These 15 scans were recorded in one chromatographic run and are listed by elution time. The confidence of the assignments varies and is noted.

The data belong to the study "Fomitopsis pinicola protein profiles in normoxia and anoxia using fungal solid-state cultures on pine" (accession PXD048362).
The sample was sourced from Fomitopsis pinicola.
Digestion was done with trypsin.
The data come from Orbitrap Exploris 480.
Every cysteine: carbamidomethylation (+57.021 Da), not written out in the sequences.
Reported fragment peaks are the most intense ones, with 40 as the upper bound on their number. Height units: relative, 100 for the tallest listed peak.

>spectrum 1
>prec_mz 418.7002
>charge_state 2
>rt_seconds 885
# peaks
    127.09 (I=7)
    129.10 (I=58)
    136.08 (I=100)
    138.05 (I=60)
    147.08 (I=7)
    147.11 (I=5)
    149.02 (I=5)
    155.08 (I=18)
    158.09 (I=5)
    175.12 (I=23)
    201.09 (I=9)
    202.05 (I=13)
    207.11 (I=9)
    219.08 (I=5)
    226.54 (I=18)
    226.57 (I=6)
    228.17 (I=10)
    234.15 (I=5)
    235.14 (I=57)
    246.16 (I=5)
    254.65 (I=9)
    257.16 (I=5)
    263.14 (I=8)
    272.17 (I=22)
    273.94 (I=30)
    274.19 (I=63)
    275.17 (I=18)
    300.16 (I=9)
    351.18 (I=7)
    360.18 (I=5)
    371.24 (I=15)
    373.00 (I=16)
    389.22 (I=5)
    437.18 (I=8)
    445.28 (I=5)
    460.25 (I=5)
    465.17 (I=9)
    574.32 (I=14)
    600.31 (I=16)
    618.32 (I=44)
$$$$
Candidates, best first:
- AM[+15.9949]GTADVR	99%
Mass error: +0.1 ppm; Protein: 60S ribosomal protein L31 (FOMPIDRAFT_128519, S8DUV8); Location: 58-65; Order not fixed by the main ion series: A1-M2, G3-T4
Ion assignments: 155.08 b2-CH4SO+, 158.09 y1-NH3+, 175.12 y1+, 219.08 b2+, 257.16 y2-NH3+, 274.19 y2+, 389.22 y3+, 460.25 y4+, 600.31 y6-H2O+, 618.32 y6+

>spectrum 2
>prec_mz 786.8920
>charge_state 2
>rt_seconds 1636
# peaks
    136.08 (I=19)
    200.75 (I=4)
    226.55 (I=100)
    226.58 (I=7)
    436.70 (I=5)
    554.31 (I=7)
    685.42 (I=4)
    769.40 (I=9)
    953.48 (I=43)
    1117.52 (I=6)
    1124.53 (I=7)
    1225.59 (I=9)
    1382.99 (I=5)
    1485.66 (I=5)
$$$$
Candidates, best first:
- ALYTGNPSSQPNPAR	90%
Mass error: +0.1 ppm; Protein: Glyoxylate reductase (FOMPIDRAFT_48306, S8DSH8); Location: 176-190; Order not fixed by the main ion series: A1-Y3, G5-N6, P7-S8, S9-Q10, P11-R15
Ion assignments: 136.08 immonium Y, 554.31 y5+, 769.40 y7+, 953.48 y9+, 1124.53 y11+, 1225.59 y12+

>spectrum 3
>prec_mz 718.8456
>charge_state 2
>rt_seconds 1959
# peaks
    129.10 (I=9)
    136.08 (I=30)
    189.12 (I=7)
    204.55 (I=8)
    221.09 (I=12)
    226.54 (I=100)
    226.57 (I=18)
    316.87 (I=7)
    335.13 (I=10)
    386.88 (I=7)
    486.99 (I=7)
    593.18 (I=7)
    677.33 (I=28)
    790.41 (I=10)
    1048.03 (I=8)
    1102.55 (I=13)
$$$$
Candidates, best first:
- YGNPSQLPSSMQK	90%
Mass error: +0.1 ppm; Order not fixed by the main ion series: Y1-G2, P4-Q6, P8-K13
Ion assignments: 129.10 y1-H2O+, 136.08 immonium Y, 221.09 b2+, 335.13 b3+, 677.33 y6+, 790.41 y7+, 1102.55 y10+

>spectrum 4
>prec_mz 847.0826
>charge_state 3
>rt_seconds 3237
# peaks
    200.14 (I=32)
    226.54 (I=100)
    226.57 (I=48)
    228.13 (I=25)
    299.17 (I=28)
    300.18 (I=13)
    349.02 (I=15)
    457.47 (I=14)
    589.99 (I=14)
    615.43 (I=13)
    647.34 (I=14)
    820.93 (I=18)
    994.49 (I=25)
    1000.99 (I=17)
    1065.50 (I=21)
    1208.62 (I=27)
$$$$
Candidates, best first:
- QVALGAGMSSGSDAVTINKVCASGMK	60%
Ion assignments: 200.14 a2+, 228.13 b2+, 299.17 b3+, 994.49 y9+, 1208.62 y11+

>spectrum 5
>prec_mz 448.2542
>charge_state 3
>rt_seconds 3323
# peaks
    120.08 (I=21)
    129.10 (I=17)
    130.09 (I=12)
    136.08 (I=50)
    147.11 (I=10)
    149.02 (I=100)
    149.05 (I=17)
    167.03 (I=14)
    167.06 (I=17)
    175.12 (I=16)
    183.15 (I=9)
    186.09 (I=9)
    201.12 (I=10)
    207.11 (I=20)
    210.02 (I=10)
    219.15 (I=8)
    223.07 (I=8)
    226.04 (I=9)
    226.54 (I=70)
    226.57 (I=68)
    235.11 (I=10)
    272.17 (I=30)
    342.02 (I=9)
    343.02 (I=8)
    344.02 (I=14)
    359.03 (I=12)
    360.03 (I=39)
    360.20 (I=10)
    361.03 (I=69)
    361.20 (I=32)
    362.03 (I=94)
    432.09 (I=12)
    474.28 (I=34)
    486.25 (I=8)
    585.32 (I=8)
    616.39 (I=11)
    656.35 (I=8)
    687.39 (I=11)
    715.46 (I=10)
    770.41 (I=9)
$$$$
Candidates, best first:
- KDEIVANVIWR	90%
Mass error: +0.2 ppm; Protein: XPG-I domain-containing protein (FOMPIDRAFT_1059005, S8FXY2); Location: 504-514; Order not fixed by the main ion series: K1-I4
Ion assignments: 175.12 y1+, 361.20 y2+, 474.28 y3+, 486.25 b4+, 585.32 b5+, 656.35 b6+, 687.39 y5+, 770.41 b7+

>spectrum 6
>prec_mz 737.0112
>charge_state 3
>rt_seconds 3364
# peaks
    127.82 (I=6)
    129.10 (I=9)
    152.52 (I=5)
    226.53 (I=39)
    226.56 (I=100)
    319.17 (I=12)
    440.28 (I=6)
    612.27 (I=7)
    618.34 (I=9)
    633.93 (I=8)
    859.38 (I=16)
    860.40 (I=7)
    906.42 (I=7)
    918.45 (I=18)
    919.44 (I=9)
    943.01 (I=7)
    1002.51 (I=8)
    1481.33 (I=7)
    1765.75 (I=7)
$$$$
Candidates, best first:
- DKTDAEQAIATM[+15.9949]NGEWLGSR	60%
Ion assignments: 319.17 y3+, 618.34 y5+, 859.38 b8+, 918.45 y8+

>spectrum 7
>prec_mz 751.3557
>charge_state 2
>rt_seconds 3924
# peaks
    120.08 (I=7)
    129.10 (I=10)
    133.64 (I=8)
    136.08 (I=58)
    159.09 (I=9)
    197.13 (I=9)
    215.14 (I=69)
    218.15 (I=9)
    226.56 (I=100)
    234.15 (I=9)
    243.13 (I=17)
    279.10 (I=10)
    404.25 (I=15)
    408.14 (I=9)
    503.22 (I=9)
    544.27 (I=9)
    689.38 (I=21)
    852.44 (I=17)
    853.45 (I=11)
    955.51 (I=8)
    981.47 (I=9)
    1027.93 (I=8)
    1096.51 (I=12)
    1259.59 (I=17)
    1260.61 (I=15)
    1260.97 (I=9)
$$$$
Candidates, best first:
- EIYDEYGIDGLSK	99%
Mass error: -1.0 ppm; Protein: DnaJ-domain-containing protein (FOMPIDRAFT_1161263, S8EAV6); Location: 65-77; Order not fixed by the main ion series: E1-I2, G7-D9, G10-L11, S12-K13
Ion assignments: 129.10 y1-H2O+, 136.08 immonium Y, 215.14 a2+, 234.15 y2+, 243.13 b2+, 404.25 y4+, 408.14 int(YDE), 503.22 b4-H2O+, 689.38 y7+, 852.44 y8+, 981.47 y9+, 1096.51 y10+, 1259.59 y11+

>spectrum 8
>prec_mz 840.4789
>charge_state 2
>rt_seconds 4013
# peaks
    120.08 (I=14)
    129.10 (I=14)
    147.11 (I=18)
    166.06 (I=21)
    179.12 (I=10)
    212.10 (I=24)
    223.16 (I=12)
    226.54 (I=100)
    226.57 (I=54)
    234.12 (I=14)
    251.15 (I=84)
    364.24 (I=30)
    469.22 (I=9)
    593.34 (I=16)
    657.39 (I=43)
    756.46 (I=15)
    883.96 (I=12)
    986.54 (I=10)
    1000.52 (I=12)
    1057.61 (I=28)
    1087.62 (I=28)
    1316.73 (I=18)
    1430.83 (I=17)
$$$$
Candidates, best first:
- IHISAAPGQDALFVIK	90%
Mass error: +1.6 ppm; Protein: Uncharacterized protein (FOMPIDRAFT_1023367, S8EDJ6); Location: 164-179; Order not fixed by the main ion series: I1-H2, S4-A6, P7-I15
Ion assignments: 120.08 immonium F, 129.10 y1-H2O+, 147.11 y1+, 223.16 a2+, 251.15 b2+, 364.24 b3+, 593.34 b6+, 1087.62 y10+, 1316.73 y13+

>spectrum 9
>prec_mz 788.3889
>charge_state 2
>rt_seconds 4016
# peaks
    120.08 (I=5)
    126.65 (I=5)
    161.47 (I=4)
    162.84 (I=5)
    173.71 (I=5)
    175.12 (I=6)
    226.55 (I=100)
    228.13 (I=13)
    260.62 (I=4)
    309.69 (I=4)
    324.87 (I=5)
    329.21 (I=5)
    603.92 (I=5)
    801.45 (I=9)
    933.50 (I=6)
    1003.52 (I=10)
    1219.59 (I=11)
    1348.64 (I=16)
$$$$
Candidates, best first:
- VQETDAMAAEELLR	90%
Mass error: +1.4 ppm; Order not fixed by the main ion series: V1-Q2, T4-D5, A6-M7, A8-L13
Ion assignments: 175.12 y1+, 228.13 b2+, 801.45 y7+, 1003.52 y9+, 1219.59 y11+, 1348.64 y12+

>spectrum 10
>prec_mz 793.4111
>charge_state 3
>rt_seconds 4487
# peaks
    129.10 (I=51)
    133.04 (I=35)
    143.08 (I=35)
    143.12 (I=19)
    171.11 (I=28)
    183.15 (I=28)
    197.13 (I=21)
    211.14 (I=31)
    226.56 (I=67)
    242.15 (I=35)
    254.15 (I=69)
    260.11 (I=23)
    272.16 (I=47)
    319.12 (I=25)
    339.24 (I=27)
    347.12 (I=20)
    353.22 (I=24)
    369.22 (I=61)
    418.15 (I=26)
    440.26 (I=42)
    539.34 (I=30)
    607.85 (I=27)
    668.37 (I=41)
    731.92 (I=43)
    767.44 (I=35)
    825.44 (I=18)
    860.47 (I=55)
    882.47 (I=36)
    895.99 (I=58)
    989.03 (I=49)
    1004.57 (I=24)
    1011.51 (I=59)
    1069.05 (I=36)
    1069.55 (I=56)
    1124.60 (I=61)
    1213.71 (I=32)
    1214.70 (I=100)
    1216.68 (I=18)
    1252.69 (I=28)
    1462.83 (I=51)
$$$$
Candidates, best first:
- AAVCWAAGEPLKLEDVEVAPPR	99%
Mass error: +0.6 ppm; Protein: S-(hydroxymethyl)glutathione dehydrogenase (FOMPIDRAFT_1022702, S8EE42); Location: 12-33; Order not fixed by the main ion series: A7-E9, P10-L11, P20-R22
Ion assignments: 133.04 immonium C(cam), 143.08 b2+, 143.12 int(AV-CO), 171.11 int(AV), 183.15 int(PL-CO), 211.14 int(PL), 242.15 b3+, 260.11 int(VC), 319.12 int(CW-CO), 339.24 int(PLK), 347.12 int(CW), 369.22 y3+, 440.26 y4+, 539.34 y5+, 668.37 y6+, 731.92 y13++, 767.44 y7+, 860.47 y16++, 882.47 y8+, 895.99 y17++, 989.03 y18++, 1011.51 y9+, 1069.05 y19++, 1069.55 y19++ iso1, 1124.60 y10+, 1252.69 y11+, 1462.83 y13+

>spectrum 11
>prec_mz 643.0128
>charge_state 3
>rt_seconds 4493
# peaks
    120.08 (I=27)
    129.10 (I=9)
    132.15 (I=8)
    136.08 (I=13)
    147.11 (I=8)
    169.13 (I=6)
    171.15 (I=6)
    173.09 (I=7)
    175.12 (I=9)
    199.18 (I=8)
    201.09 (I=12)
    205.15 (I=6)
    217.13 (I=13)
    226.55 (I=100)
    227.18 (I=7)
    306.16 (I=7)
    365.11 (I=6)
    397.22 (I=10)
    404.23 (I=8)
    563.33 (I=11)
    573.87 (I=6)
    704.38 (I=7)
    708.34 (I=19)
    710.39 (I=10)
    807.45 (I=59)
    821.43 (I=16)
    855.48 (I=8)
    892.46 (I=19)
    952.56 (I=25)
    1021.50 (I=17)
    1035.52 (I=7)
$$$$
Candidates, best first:
- AQVHSNAIAEVPFAFGLR	90%
Mass error: +2.8 ppm; Protein: Dolichol-phosphate mannosyltransferase subunit 1 (FOMPIDRAFT_67083, S8EI81); Location: 198-215; Order not fixed by the main ion series: A1-A7, A14-L17
Ion assignments: 120.08 immonium F, 173.09 int(AE-CO), 175.12 y1+, 201.09 int(AE), 404.23 y7++, 563.33 y5+, 708.34 b7+, 710.39 y6+, 807.45 y7+, 821.43 b8+, 892.46 b9+, 1021.50 b10+

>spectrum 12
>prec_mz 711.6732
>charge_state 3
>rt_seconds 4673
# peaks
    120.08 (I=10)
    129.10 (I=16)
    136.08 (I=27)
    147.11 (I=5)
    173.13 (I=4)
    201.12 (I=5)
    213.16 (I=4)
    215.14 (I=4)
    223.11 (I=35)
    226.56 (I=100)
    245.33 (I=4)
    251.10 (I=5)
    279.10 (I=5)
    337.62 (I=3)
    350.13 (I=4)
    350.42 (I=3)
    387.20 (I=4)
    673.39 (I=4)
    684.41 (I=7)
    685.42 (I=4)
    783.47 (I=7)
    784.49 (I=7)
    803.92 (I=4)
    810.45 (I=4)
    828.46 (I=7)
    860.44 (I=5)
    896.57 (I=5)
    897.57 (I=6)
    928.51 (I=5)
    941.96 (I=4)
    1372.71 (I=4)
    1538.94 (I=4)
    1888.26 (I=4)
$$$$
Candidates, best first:
- SYYDAYLHYFHGVLQEK	90%
Mass error: -1.2 ppm; Protein: Oxidoreductase AflY (FOMPIDRAFT_1025427, S8FCW0); Location: 111-127; Order not fixed by the main ion series: S1-Y2, D4-F10, G12-E16
Ion assignments: 120.08 immonium F, 129.10 y1-H2O+, 136.08 immonium Y, 147.11 y1+, 223.11 a2+, 251.10 b2+, 350.13 int(YDA), 673.39 y6+, 810.45 y7+, 860.44 y14++, 941.96 y15++

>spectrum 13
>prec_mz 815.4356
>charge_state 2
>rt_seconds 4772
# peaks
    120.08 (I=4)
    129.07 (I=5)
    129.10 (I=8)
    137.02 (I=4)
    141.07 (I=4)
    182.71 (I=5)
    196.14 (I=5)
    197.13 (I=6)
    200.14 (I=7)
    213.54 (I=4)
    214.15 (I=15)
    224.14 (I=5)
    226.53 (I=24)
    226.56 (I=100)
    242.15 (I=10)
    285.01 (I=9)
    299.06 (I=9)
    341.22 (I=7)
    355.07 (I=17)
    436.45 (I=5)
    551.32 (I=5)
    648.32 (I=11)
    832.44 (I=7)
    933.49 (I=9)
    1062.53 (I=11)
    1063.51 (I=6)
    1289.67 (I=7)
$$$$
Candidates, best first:
- QLVNLETALNNAMAK	90%
Mass error: +0.6 ppm; Protein: Eukaryotic translation initiation factor 3 subunit C (NIP1, S8FND6); Location: 133-147; Order not fixed by the main ion series: Q1-L2, N4-L5, A8-L9, N10-K15
Ion assignments: 129.10 y1-H2O+, 200.14 y2-H2O+, 214.15 a2+, 224.14 b2-H2O+, 242.15 b2+, 341.22 b3+, 551.32 b5-NH3+, 648.32 y6+, 832.44 y8+, 933.49 y9+, 1062.53 y10+, 1289.67 y12+

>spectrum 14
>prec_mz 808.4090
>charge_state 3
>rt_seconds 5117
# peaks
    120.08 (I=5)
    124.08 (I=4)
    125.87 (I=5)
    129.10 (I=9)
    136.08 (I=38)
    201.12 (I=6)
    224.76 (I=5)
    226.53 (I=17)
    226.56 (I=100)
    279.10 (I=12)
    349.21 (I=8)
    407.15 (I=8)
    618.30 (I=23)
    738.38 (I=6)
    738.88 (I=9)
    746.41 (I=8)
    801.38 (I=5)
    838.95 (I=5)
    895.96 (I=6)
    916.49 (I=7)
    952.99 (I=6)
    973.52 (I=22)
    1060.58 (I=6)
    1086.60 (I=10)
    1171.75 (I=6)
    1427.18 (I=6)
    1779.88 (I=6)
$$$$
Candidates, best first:
- GAYDILDTVCTQLGGIKPGDTTK	90%
Mass error: +0.1 ppm; Protein: Uncharacterized protein (FOMPIDRAFT_1124884, S8FLQ6); Location: 138-160; Order not fixed by the main ion series: G1-D4, D7-V9, C10-Q12, G14-I16, P18-D20, T21-K23
Ion assignments: 129.10 y1-H2O+, 136.08 immonium Y, 349.21 y3+, 407.15 b4+, 618.30 y6+, 738.38 y14++, 738.88 y14++ iso1, 746.41 y7+, 895.96 y17++, 973.52 y10+, 1086.60 y11+

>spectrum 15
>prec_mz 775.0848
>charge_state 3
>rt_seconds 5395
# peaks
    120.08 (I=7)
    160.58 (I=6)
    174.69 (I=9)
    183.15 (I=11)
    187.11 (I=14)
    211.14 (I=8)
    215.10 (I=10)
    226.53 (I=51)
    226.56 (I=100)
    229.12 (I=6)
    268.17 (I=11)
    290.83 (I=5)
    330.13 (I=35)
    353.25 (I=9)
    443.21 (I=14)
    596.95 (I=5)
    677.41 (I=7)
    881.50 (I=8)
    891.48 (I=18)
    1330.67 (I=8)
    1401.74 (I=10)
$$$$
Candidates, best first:
- DVDLVPLGIALDDQEDGKALVK	90%
Mass error: +0.3 ppm; Protein: cysteine--tRNA ligase (FOMPIDRAFT_1113207, S8FU15); Location: 644-665; Order not fixed by the main ion series: D1-V2, P6-I9, L11-K22
Ion assignments: 187.11 a2+, 215.10 b2+, 268.17 int(PLG), 330.13 b3+, 443.21 b4+, 891.48 y17++, 1330.67 y12+, 1401.74 y13+